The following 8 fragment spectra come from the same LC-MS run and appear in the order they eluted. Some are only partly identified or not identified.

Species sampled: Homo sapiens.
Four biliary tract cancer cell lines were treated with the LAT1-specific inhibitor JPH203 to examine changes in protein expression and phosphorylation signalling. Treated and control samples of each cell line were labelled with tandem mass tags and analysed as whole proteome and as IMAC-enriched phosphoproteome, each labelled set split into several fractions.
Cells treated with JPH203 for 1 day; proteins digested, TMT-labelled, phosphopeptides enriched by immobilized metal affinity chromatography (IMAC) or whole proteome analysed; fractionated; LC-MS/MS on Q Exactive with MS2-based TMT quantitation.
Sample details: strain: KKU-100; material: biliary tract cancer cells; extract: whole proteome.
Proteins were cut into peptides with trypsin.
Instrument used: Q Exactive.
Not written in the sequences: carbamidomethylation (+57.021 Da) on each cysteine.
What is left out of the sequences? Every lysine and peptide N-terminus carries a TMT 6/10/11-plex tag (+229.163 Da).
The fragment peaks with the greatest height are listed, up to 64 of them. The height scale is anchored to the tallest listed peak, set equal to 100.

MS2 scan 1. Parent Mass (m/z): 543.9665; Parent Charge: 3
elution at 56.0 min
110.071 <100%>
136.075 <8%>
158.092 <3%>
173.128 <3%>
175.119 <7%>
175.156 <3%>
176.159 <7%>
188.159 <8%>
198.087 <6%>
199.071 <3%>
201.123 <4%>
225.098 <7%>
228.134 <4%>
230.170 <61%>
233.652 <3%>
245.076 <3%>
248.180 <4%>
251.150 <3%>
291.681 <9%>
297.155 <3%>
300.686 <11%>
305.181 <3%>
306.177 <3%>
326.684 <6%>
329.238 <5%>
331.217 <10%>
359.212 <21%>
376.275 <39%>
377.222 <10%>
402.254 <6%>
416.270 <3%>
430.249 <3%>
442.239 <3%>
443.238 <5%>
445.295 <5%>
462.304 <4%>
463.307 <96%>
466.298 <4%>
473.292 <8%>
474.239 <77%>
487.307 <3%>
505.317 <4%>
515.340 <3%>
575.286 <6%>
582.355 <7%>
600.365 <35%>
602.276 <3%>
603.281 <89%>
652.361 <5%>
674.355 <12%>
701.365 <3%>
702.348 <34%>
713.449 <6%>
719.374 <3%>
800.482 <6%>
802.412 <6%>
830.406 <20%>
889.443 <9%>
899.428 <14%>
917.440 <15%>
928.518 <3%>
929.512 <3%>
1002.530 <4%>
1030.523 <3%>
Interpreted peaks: 376.275 = y(1) +K | 463.307 = y(2) +S | 600.365 = y(3) +H | 300.686 = y(3)^2 | 713.449 = y(4) +L | 800.482 = y(5) +S | 359.212 = b(1) +E | 474.239 = b(2) +N[Deamidated] | 603.281 = b(3) +E | 702.348 = b(4) +V | 830.406 = b(5) +Q | 917.440 = b(6) +S | 1030.523 = b(7) +L | 445.295 = y(2)-H2O | 582.355 = y(3)-H2O | 291.681 = y(3)-H2O^2 | 899.428 = b(6)-H2O | 331.217 = a(1) | 575.286 = a(3) | 674.355 = a(4) | 802.412 = a(5) | 889.443 = a(6) | 1002.530 = a(7) | 173.128 = internal-SL-CO | 201.123 = internal-SL | 225.098 = internal-HS | 228.134 = internal-VQ | 245.076 = internal-N[Deamidated]E | 251.150 = internal-LH | 110.071 = immonium H | 230.170 = tag ion
Interpretation: EN[Deamidated]EVQSLHSK
Confidence: 99%
Measured neutral mass: 1628.878 Da

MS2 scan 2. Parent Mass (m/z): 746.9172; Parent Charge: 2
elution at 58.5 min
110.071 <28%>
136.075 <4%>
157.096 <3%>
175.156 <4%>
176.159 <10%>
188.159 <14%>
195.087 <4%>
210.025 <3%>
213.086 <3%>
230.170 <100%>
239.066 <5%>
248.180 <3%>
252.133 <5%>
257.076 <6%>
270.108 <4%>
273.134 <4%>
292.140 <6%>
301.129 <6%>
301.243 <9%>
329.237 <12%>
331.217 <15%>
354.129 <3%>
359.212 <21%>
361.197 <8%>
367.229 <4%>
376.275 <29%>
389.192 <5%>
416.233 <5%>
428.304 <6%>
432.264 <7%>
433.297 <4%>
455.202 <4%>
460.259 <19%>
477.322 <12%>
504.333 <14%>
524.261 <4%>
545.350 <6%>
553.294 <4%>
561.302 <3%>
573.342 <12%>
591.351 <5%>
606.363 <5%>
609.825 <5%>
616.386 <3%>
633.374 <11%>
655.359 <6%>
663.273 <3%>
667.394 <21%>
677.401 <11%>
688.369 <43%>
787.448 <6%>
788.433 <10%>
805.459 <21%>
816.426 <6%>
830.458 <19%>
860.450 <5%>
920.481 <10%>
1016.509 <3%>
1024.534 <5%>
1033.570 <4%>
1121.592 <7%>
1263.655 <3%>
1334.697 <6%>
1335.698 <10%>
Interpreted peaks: 376.275 = y(1) +K | 477.322 = y(2) +T | 606.363 = y(3) +E | 677.401 = y(4) +A | 805.459 = y(5) +Q | 920.481 = y(6) +N[Deamidated] | 1033.570 = y(7) +L | 359.212 = b(1) +E | 460.259 = b(2) +T | 573.342 = b(3) +L | 688.369 = b(4) +N[Deamidated] | 816.426 = b(5) +Q | 1016.509 = b(7) +AE | 787.448 = y(5)-H2O | 788.433 = y(5)-NH3 | 331.217 = a(1) | 432.264 = a(2) | 545.350 = a(3) | 230.170 = tag ion
Interpretation: ETLN[Deamidated]QAETK
Confidence: 99%
Measured neutral mass: 1491.820 Da

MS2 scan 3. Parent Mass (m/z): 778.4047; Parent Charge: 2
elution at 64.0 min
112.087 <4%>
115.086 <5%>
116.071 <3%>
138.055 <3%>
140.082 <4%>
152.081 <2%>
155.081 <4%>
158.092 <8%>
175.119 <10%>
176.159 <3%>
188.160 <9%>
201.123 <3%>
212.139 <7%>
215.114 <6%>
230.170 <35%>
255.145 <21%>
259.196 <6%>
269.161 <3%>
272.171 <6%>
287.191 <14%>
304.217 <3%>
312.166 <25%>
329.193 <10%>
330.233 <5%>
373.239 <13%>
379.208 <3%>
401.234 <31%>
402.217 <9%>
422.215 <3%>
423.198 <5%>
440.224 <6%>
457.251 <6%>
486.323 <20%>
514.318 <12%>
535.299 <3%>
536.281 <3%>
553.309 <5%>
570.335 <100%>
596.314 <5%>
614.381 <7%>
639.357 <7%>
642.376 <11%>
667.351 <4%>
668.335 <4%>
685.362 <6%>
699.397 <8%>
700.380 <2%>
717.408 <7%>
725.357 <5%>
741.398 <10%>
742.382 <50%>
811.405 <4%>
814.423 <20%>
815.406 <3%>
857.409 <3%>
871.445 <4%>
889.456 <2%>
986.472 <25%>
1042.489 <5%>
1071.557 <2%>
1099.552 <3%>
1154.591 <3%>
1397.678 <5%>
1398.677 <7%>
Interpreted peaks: 175.119 = y(1) +R | 272.171 = y(2) +P | 329.193 = y(3) +G | 457.251 = y(4) +Q | 570.335 = y(5) +L | 685.362 = y(6) +N[Deamidated] | 742.382 = y(7) +G | 857.409 = y(8) +N[Deamidated] | 1042.489 = y(11) +GAG | 287.191 = b(1) +G | 401.234 = b(2) +N | 514.318 = b(3) +L | 642.376 = b(5) +GA | 699.397 = b(6) +G | 814.423 = b(7) +N[Deamidated] | 871.445 = b(8) +G | 986.472 = b(9) +N[Deamidated] | 1099.552 = b(10) +L | 158.092 = y(1)-NH3 | 255.145 = y(2)-NH3 | 312.166 = y(3)-NH3 | 440.224 = y(4)-NH3 | 553.309 = y(5)-NH3 | 668.335 = y(6)-NH3 | 725.357 = y(7)-NH3 | 259.196 = a(1) | 373.239 = a(2) | 486.323 = a(3) | 614.381 = a(5) | 1071.557 = a(10) | 155.081 = internal-GP | 112.087 = immonium R-NH3 | 230.170 = tag ion
Interpretation: GNLGAGN[Deamidated]GN[Deamidated]LQGPR
Confidence: 99%
Measured neutral mass: 1554.795 Da

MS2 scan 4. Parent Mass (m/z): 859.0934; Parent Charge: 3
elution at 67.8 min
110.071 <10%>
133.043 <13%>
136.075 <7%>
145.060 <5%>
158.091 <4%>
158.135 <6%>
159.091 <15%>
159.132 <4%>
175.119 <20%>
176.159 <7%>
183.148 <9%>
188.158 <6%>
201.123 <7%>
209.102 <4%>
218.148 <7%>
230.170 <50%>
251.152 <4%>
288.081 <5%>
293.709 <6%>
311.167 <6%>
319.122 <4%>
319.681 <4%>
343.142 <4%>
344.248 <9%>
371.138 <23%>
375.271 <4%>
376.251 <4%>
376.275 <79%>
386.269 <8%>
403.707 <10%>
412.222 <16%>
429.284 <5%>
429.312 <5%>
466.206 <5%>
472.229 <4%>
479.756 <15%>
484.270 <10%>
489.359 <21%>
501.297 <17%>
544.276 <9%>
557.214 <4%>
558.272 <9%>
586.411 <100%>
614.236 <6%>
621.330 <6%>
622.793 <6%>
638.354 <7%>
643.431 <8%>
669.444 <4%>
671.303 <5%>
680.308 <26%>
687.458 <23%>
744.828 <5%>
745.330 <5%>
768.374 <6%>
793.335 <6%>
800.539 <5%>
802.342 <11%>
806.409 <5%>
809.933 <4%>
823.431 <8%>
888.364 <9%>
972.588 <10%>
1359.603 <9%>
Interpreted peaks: 376.275 = y(1) +K | 489.359 = y(2) +I | 586.411 = y(3) +P | 293.709 = y(3)^2 | 687.458 = y(4) +T | 800.539 = y(5) +I | 972.588 = y(7) +GD | 386.269 = b(1) +R | 501.297 = b(2) +D | 251.152 = b(2)^2 | 638.354 = b(3) +H | 319.681 = b(3)^2 | 823.431 = b(5) +AN | 412.222 = b(5)^2 | 558.272 = b(7)^2 +YE | 622.793 = b(8)^2 +E | 1359.603 = b(9) +D | 680.308 = b(9)^2 | 744.828 = b(10)^2 +E | 802.342 = b(11)^2 +N[Deamidated] | 888.364 = b(13)^2 +GD | 669.444 = y(4)-H2O | 484.270 = b(2)-NH3 | 621.330 = b(3)-NH3 | 311.167 = b(3)-NH3^2 | 806.409 = b(5)-NH3 | 403.707 = b(5)-NH3^2 | 671.303 = b(9)-H2O^2 | 793.335 = b(11)-H2O^2 | 209.102 = internal-HA | 288.081 = internal-N[Deamidated]GD | 110.071 = immonium H | 136.075 = immonium Y | 230.170 = tag ion | 745.330 = b(10)^2 isotope
Interpretation: RDHANYEEDEN[Deamidated]GDITPIK
Confidence: 90%
Measured neutral mass: 2574.258 Da

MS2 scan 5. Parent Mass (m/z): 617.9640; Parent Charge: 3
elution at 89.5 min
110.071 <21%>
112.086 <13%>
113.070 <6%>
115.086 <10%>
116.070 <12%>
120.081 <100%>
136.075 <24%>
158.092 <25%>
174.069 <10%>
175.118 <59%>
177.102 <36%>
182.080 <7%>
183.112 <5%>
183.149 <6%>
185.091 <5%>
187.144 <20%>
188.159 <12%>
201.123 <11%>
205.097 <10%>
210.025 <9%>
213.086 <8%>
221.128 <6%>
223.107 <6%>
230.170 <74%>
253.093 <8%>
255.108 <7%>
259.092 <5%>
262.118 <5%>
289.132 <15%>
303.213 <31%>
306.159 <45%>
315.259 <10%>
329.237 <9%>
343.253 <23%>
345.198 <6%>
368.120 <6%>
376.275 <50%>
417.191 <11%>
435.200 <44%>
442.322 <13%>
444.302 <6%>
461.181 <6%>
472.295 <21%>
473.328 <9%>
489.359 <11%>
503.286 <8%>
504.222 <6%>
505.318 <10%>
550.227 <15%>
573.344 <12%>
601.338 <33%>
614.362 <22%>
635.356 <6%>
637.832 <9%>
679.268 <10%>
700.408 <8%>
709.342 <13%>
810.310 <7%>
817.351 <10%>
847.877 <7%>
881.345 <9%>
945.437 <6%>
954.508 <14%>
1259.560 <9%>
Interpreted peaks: 175.118 = y(1) +R | 306.159 = y(2) +M | 435.200 = y(3) +E | 550.227 = y(4) +N[Deamidated] | 679.268 = y(5) +E | 810.310 = y(6) +M | 881.345 = y(7) +A | 343.253 = b(1) +I | 472.295 = b(2) +E | 601.338 = b(3) +E | 700.408 = b(4) +V | 709.342 = b(10)^2 | 158.092 = y(1)-NH3 | 289.132 = y(2)-NH3 | 417.191 = y(3)-H2O | 954.508 = b(6)-NH3 | 315.259 = a(1) | 444.302 = a(2) | 573.344 = a(3) | 112.086 = immonium R-NH3 | 230.170 = tag ion
Interpretation: IEEVRDAMEN[Deamidated]EMR
Confidence: 99%
Measured neutral mass: 1850.870 Da

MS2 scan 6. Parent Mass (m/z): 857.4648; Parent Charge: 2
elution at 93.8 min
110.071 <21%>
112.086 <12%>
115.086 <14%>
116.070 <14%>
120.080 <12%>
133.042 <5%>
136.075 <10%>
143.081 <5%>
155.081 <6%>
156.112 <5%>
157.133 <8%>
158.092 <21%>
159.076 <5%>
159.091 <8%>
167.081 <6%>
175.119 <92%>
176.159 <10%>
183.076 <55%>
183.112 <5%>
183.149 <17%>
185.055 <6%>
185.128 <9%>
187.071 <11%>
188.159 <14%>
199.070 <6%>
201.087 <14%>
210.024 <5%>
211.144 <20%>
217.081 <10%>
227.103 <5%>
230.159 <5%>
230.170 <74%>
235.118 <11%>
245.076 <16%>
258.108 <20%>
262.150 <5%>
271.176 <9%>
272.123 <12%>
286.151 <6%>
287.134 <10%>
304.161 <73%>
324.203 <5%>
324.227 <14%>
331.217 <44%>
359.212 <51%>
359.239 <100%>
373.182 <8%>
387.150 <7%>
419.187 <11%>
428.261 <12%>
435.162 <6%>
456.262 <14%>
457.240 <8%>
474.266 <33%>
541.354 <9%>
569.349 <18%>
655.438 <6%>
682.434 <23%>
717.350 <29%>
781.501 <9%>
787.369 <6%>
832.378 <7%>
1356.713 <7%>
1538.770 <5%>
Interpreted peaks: 175.119 = y(1) +R | 359.239 = y(3) +AL | 474.266 = y(4) +N[Deamidated] | 717.350 = y(7) +GAD | 832.378 = y(8) +N[Deamidated] | 359.212 = b(1) +E | 456.262 = b(2) +P | 569.349 = b(3) +L | 682.434 = b(4) +L | 781.501 = b(5) +V | 158.092 = y(1)-NH3 | 271.176 = y(2)-NH3 | 457.240 = y(4)-NH3 | 331.217 = a(1) | 541.354 = a(3) | 157.133 = internal-AL-CO | 159.076 = internal-AD-CO | 183.149 = internal-PL-CO | 185.128 = internal-AL | 187.071 = internal-AD | 199.070 = internal-TN[Deamidated]-H2O | 211.144 = internal-PL | 217.081 = internal-TN[Deamidated] | 324.227 = internal-PLL | 112.086 = immonium R-NH3 | 230.170 = tag ion
Interpretation: EPLLVTN[Deamidated]GADN[Deamidated]ALR
Confidence: 99%
Measured neutral mass: 1712.915 Da

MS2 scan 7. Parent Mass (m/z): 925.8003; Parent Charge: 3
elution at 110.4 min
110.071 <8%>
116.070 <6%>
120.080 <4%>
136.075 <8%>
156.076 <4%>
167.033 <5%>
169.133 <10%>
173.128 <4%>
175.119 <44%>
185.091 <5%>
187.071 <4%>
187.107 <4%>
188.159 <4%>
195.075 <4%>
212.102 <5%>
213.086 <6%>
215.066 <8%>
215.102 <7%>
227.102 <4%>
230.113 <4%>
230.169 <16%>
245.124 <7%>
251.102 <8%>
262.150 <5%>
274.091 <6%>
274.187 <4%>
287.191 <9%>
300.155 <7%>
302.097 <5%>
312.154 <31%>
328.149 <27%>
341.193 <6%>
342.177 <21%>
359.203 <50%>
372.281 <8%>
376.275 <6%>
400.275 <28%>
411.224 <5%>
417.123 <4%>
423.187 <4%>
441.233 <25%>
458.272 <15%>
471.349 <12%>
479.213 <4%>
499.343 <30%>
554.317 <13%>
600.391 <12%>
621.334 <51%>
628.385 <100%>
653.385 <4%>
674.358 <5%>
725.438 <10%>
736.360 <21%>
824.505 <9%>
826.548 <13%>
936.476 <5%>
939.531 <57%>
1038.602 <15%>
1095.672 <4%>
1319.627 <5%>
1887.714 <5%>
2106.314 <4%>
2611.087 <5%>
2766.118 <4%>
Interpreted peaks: 175.119 = y(1) +R | 262.150 = y(2) +S | 359.203 = y(3) +P | 458.272 = y(4) +V | 621.334 = y(5) +Y | 736.360 = y(6) +N[Deamidated] | 936.476 = y(8) +TV | 287.191 = b(1) +G | 400.275 = b(2) +L | 499.343 = b(3) +V | 628.385 = b(4) +E | 725.438 = b(5) +P | 824.505 = b(6) +V | 939.531 = b(7) +D | 1038.602 = b(8) +V | 245.124 = y(2)-NH3 | 341.193 = y(3)-H2O | 342.177 = y(3)-NH3 | 1319.627 = y(12)-H2O | 372.281 = a(2) | 471.349 = a(3) | 600.391 = a(4) | 185.091 = internal-PS | 187.071 = internal-N[Deamidated]A | 187.107 = internal-VD-CO | 212.102 = internal-TQ-H2O | 215.102 = internal-VD | 227.102 = internal-EP | 230.113 = internal-TQ | 302.097 = internal-DN[Deamidated]A | 312.154 = internal-PVD | 411.224 = internal-PVDV | 417.123 = internal-DN[Deamidated]AD | 479.213 = internal-TVN[Deamidated]Y | 136.075 = immonium Y | 230.169 = tag ion
Interpretation: GLVEPVDVVDN[Deamidated]ADGTQTVN[Deamidated]YVPSR
Confidence: 80%
Could also be: GLVEPVDVVDNADGTQ[Deamidated]TVN[Deamidated]YVPSR (prob. 5%)
Too few site-determining ions to place the modification firmly.
Measured neutral mass: 2774.379 Da

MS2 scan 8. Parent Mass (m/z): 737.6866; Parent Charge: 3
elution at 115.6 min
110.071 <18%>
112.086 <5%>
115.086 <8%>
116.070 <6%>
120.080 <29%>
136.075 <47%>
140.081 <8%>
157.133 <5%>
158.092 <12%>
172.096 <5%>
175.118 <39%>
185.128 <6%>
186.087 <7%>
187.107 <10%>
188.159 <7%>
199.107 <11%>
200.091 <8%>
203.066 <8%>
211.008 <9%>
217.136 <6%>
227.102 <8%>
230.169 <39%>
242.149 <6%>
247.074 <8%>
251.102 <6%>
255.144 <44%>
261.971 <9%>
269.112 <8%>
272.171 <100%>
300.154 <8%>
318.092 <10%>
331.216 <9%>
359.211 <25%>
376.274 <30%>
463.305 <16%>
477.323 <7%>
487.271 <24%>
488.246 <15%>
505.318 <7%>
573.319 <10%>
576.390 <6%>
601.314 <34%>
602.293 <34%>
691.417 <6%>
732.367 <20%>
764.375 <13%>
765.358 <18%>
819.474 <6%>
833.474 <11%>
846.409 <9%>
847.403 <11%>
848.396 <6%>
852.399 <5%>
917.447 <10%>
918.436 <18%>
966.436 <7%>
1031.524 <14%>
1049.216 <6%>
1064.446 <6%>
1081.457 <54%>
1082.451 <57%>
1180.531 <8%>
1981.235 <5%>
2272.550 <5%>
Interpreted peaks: 175.118 = y(1) +R | 272.171 = y(2) +P | 488.246 = y(4) +SE | 732.367 = y(6) +MI | 847.403 = y(7) +N[Deamidated] | 918.436 = y(8) +A | 1031.524 = y(9) +L | 359.211 = b(1) +E | 487.271 = b(2) +Q | 601.314 = b(3) +N | 764.375 = b(4) +Y | 966.436 = b(6) +SD | 1081.457 = b(7) +D | 1180.531 = b(8) +V | 158.092 = y(1)-NH3 | 255.144 = y(2)-NH3 | 1064.446 = b(7)-NH3 | 331.216 = a(1) | 573.319 = a(3) | 157.133 = internal-LA-CO | 185.128 = internal-LA | 199.107 = internal-EP-CO | 203.066 = internal-SD | 227.102 = internal-EP | 247.074 = internal-N[Deamidated]M | 251.102 = internal-YS | 300.154 = internal-LAN[Deamidated] | 318.092 = internal-SDD | 112.086 = immonium R-NH3 | 136.075 = immonium Y | 230.169 = tag ion
Interpretation: EQNYSDDVLAN[Deamidated]MISEPR
Confidence: 95%
Measured neutral mass: 2210.038 Da